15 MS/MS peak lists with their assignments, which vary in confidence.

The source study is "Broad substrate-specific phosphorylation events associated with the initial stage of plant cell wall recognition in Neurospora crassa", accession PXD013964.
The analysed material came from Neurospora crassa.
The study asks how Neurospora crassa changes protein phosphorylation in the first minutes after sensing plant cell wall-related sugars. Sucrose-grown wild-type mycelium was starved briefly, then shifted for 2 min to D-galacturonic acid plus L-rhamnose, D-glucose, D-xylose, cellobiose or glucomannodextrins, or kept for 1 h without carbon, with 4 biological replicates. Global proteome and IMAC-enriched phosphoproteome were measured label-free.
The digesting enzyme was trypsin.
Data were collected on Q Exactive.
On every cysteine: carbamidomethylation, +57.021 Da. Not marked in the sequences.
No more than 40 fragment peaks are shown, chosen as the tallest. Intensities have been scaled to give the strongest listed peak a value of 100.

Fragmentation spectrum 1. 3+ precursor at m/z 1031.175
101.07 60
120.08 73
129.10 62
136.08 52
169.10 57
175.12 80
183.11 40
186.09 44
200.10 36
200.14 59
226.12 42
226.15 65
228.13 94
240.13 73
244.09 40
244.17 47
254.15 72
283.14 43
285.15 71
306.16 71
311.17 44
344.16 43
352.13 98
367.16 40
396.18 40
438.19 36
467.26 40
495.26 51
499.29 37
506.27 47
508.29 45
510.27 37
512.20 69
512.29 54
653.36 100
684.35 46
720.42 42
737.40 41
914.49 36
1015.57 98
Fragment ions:
175.12,y1
720.42,y6
1015.57,y9
508.29,y9^2
352.13,b3
499.29,y9-H2O^2
254.15,b3-H3PO4
200.10,int AAG
226.12,int AGP
240.13,int PAA
283.14,int NPA
120.08,Imm-F
Proposed peptides: {"S[Phospho]AIFTNPAAPVM[Oxidation]PSAGPAAGATPPTPPTHIR": 0.45, "SAIFTNPAAPVM[Oxidation]PSAGPAAGAT[Phospho]PPTPPTHIR": 0.10}

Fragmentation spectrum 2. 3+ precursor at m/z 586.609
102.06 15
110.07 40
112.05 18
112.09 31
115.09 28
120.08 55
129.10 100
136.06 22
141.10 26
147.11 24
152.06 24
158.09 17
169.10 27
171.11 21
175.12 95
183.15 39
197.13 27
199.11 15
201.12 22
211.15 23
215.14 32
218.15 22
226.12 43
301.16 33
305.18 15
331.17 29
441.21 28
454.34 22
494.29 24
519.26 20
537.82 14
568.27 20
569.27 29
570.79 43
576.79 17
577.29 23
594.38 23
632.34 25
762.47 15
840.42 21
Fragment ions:
147.11,y1
218.15,y2
129.10,y1-H2O
201.12,y2-NH3
102.06,Imm-E
Proposed peptides: {"S[Phospho]KSWSAALAELNSDAK": 0.20, "SKSWS[Phospho]AALAELNSDAK": 0.15, "SKS[Phospho]WSAALAELNSDAK": 0.15, "SKSWSAALAELNS[Phospho]DAK": 0.10}

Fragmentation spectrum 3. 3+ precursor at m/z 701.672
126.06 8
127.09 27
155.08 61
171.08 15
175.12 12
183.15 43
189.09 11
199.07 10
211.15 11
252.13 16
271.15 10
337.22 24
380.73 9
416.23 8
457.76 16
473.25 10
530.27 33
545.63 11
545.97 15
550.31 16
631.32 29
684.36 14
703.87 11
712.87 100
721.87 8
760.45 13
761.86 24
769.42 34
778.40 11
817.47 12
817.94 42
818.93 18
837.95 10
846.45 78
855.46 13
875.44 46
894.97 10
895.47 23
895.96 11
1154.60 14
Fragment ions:
175.12,y1
416.23,y4
473.25,y5
530.27,y6
631.32,y7
875.44,y9
761.86,y15^2
1154.60,y12-H3PO4
684.36,y14-H3PO4^2
712.87,y15-H3PO4^2
769.42,y16-H3PO4^2
817.94,y17-H3PO4^2
846.45,y18-H3PO4^2
894.97,y19-H3PO4^2
199.07,b2-H2O
189.09,a2
127.09,int PG-CO
155.08,int PG
183.15,int PL-CO
211.15,int PL
252.13,int PGP
271.15,int GGR
Proposed peptides: {"ESPGPLGGRPLS[Phospho]PFTGGPGSR": 0.99}
Explained intensity: 73%
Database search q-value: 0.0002
Protein match: mRNA 3'-end-processing protein rna-14 (rna-14, Q7S1Y0)

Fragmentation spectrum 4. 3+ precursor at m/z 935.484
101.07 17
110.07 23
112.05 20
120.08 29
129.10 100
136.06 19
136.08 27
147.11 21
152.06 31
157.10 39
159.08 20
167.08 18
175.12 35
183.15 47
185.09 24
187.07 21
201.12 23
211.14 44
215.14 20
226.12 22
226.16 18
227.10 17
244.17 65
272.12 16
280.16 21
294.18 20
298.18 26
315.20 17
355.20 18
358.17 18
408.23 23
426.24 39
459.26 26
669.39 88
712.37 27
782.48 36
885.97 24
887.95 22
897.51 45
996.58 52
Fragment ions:
147.11,y1
244.17,y2
459.26,y4
669.39,y6
782.48,y7
897.51,y8
996.58,y9
129.10,y1-H2O
226.16,y2-H2O
355.20,y3-NH3
226.12,b2-NH3
712.37,b7-H3PO4
280.16,int PLS-H2O
298.18,int PLS
426.24,int PLSQ
101.07,Imm-Q
Proposed peptides: {"NKDGTIT[Phospho]PLSIDGTTTLVDLPLSQPK": 0.65, "NKDGT[Phospho]ITPLSIDGTTTLVDLPLSQPK": 0.15}

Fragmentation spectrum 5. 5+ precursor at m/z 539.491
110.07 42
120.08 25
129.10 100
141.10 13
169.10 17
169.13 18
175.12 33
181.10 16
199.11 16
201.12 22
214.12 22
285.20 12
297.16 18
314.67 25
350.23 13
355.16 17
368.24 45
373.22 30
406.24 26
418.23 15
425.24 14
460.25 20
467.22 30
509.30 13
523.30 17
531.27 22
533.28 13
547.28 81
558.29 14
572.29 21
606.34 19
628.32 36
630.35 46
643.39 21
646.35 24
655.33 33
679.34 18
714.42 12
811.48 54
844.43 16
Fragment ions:
643.39,y6
714.42,y7
811.48,y8
406.24,y8^2
630.35,y20^3
467.22,b8^2
572.29,b10^2
679.34,b12^2
628.32,b18^3
129.10,y1-H2O
418.23,b8-H3PO4^2
523.30,b10-H3PO4^2
214.12,int GGV
297.16,int APAG
425.24,int PLVD
Proposed peptides: {"ERRPS[Phospho]VGAPLVDIQGGVAPAGVSRPK": 0.90}
Explained intensity: 43%
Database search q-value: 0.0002
Protein match: Alpha-1,4 glucan phosphorylase (NCU07027, Q7S9A9)

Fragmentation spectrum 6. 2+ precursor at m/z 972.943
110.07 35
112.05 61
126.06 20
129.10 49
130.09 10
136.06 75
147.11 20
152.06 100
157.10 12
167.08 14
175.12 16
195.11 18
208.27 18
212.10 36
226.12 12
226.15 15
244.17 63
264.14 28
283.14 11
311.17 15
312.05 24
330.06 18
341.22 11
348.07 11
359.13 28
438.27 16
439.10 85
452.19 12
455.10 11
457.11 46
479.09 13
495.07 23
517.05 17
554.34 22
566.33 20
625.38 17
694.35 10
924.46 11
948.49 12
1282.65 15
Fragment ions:
147.11,y1
244.17,y2
554.34,y5
625.38,y6
129.10,y1-H2O
130.09,y1-NH3
226.15,y2-H2O
452.19,b5-H3PO4
110.07,Imm-H
Proposed peptides: {"GSTHS[Phospho]AQAAATAADAPNVPK": 0.35, "GST[Phospho]HSAQAAATAADAPNVPK": 0.25, "GS[Phospho]THSAQAAATAADAPNVPK": 0.15, "GSTHSAQAAAT[Phospho]AADAPNVPK": 0.10}
Protein match: DnaJ domain-containing protein (NCU06052, Q7S4Z8)

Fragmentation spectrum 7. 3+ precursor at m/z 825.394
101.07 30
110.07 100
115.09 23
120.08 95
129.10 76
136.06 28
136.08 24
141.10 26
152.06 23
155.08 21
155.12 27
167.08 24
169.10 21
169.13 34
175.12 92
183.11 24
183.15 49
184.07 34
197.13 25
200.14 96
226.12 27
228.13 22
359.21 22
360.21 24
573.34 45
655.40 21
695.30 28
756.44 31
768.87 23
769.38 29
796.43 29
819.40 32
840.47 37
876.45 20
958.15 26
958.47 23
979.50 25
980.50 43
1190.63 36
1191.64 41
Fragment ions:
175.12,y1
573.34,y5
756.44,b7
768.87,b14^2
840.47,y8-H3PO4
819.40,precursor-H2O^3
101.07,Imm-Q
110.07,Imm-H
769.38,b14^2 13C
Proposed peptides: {"RSANLITPQDSSHEPTS[Phospho]PTSLR": 0.50, "RSANLITPQDSSHEPT[Phospho]SPTSLR": 0.10}

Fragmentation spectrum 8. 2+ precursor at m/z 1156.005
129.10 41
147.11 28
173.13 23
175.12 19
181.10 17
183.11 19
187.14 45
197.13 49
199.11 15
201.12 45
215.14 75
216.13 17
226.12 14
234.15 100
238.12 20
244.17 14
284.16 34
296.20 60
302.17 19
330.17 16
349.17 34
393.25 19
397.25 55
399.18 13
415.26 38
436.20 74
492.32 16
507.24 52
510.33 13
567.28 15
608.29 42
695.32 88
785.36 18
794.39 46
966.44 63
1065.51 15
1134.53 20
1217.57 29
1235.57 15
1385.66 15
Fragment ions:
147.11,y1
234.15,y2
349.17,y3
436.20,y4
507.24,y5
608.29,y6
695.32,y7
794.39,y8
966.44,y10
1065.51,y11
215.14,b2
415.26,b4
129.10,y1-H2O
216.13,y2-H2O
1134.53,y12-H3PO4
1235.57,y13-H3PO4
197.13,b2-H2O
296.20,b3-H2O
397.25,b4-H2O
510.33,b5-H2O
187.14,a2
173.13,int TV-CO
183.11,int TV-H2O
201.12,int TV
284.16,int TVT-H2O
302.17,int TVT
330.17,int TLD
Proposed peptides: {"LTVTLDS[Phospho]PATS[Phospho]VGDVSTASDSK": 0.90, "LTVTLDS[Phospho]PAT[Phospho]SVGDVSTASDSK": 0.05}
Explained intensity: 83%
Protein match: Protein sip-5 (sip-5, Q7S6X4)

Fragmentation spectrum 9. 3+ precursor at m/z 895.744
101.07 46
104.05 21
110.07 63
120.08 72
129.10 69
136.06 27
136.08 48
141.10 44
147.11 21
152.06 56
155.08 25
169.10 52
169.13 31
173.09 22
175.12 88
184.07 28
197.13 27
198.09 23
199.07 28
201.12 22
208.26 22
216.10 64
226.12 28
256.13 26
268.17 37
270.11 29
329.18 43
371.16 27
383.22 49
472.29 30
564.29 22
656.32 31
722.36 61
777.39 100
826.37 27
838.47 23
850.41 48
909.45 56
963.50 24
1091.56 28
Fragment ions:
175.12,y1
383.22,y3
656.32,y6
909.45,y9
826.37,y15^2
1091.56,y11-H3PO4
777.39,y15-H3PO4^2
199.07,b2-H2O
270.11,b3-H2O
371.16,b4-H2O
104.05,Imm-M
110.07,Imm-H
Proposed peptides: {"DTATATLASMAPPMHIS[Phospho]PGVSADAHR": 0.60}

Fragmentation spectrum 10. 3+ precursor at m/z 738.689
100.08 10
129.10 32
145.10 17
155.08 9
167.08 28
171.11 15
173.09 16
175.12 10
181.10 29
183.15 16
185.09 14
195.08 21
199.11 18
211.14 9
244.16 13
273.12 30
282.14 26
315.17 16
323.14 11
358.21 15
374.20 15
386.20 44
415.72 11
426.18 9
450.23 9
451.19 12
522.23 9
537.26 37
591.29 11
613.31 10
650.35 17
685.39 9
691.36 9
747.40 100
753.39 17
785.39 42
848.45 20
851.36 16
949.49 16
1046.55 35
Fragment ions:
175.12,y1
450.23,y4
537.26,y5
650.35,y6
747.40,y7
374.20,y7^2
848.45,y8
949.49,y9
1046.55,y10
173.09,b2
415.72,y8-H2O^2
155.08,b2-H2O
785.39,b8-H3PO4
145.10,a2
167.08,int PS-H2O
171.11,int TP-CO
181.10,int TP-H2O
183.15,int PL-CO
185.09,int PS
199.11,int TP
211.14,int PL
273.12,int NTG
Proposed peptides: {"ATNTGRTT[Phospho]PSTPTTPLSSTSR": 0.50, "ATNTGRTTPST[Phospho]PTTPLSSTSR": 0.15, "ATNTGRT[Phospho]TPSTPTTPLSSTSR": 0.15, "ATNT[Phospho]GRTTPSTPTTPLSSTSR": 0.10}
Protein match: DH domain-containing protein (NCU10282, A7UW66)

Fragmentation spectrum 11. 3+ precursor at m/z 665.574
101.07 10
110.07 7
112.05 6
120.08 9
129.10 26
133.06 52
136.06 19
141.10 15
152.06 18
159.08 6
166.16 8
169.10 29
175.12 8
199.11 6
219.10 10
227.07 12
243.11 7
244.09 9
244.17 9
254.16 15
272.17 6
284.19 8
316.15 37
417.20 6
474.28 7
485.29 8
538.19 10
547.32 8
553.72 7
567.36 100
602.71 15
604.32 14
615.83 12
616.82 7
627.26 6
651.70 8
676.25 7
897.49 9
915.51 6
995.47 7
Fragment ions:
133.06,y1
651.70,b10^2
243.11,y2-H2O
244.09,y2-NH3
538.19,b9-H3PO4^2
602.71,b10-H3PO4^2
676.25,b11-H3PO4^2
101.07,Imm-Q
110.07,Imm-H
120.08,Imm-F
Proposed peptides: {"KVDT[Phospho]DDS[Phospho]HDEFVDAQN": 0.90}
Explained intensity: 24%
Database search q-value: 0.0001
Protein match: Oxysterol-binding protein (NCU03258, Q7RW03)

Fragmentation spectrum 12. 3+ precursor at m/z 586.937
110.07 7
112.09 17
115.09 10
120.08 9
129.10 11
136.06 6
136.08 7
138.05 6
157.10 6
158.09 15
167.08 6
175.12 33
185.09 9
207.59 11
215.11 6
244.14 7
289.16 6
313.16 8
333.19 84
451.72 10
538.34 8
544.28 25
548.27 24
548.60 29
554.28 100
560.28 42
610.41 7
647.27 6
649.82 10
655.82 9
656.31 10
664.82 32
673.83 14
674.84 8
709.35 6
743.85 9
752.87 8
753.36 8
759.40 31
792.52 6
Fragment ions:
175.12,y1
333.19,y3
759.40,y7
674.84,y12^2
244.14,b2
656.31,b11^2
158.09,y1-NH3
215.11,y2-NH3
544.28,y5-NH3
709.35,y13-H3PO4^2
752.87,y14-H3PO4^2
313.16,b3-H3PO4
647.27,b6-H3PO4
451.72,b8-H3PO4^2
664.82,b12-H3PO4^2
743.85,b14-H3PO4^2
554.28,precursor-H3PO4^3
112.09,Imm-R-NH3
Proposed peptides: {"RSS[Phospho]SCSVRPTLDTGR": 0.80, "RSSSCS[Phospho]VRPTLDTGR": 0.10, "RSSS[Phospho]CSVRPTLDTGR": 0.05}
Protein match: Protein SDS23 (NCU02358, Q7S4W8)

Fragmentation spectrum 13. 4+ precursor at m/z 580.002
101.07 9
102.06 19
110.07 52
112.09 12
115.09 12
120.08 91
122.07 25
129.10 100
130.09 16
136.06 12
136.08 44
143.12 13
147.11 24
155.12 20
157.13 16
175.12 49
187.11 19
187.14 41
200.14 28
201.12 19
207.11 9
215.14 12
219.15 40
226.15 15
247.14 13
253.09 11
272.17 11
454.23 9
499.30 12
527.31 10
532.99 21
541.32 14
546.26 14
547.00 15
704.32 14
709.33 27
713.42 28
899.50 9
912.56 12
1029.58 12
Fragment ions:
175.12,y1
527.31,y4
704.32,y12^2
201.12,b2
102.06,Imm-E
110.07,Imm-H
112.09,Imm-R-NH3
Proposed peptides: {"SIS[Phospho]AVENEPSSHNDNESHKR": 0.50, "S[Phospho]ISAVENEPSSHNDNESHKR": 0.05}

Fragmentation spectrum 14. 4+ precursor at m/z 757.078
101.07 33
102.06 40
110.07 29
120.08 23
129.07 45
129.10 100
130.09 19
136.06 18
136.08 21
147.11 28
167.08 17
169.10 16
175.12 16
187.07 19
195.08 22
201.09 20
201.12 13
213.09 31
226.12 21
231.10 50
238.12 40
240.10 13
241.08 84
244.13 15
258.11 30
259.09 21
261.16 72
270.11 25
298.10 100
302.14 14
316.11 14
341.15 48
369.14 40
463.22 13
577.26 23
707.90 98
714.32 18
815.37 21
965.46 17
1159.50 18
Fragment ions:
147.11,y1
261.16,y2
463.22,y4
577.26,y5
714.32,y6
815.37,y7
1159.50,y10
965.46,y17^2
259.09,b2
316.11,b3
129.10,y1-H2O
130.09,y1-NH3
244.13,y2-NH3
241.08,b2-H2O
298.10,b3-H2O
369.14,b4-H2O
102.06,a1
231.10,a2
101.07,int GA-CO
129.07,int GA
169.10,int PA
187.07,int EG
201.09,int AE
240.10,int EGA-H2O
258.11,int EGA
302.14,int ATE
110.07,Imm-H
Proposed peptides: {"EEGAEGSTS[Phospho]PATEALKDITNETHNSDNK": 0.65, "EEGAEGS[Phospho]TSPATEALKDITNETHNSDNK": 0.15, "EEGAEGST[Phospho]SPATEALKDITNETHNSDNK": 0.10}
Protein match: Grp1p (NCU07735, Q7S8Q6)

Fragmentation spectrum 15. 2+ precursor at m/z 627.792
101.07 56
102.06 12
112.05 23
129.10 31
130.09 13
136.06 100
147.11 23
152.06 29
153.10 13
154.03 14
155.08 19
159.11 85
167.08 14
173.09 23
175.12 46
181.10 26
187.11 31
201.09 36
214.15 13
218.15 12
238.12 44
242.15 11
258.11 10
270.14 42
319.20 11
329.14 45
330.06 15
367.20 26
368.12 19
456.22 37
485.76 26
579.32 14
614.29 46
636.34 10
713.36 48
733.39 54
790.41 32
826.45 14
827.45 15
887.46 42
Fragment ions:
147.11,y1
218.15,y2
319.20,y3
579.32,y5
636.34,y6
733.39,y7
367.20,y7^2
790.41,y8
887.46,y9
187.11,b2
368.12,b3
129.10,y1-H2O
130.09,y1-NH3
485.76,y10-H3PO4^2
270.14,b3-H3PO4
159.11,a2
Proposed peptides: {"SVT[Phospho]PGPGPYTAK": 0.98}
Explained intensity: 40%
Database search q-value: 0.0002
Protein match: Beige protein homolog 1 (NCU00671, Q7SHY2)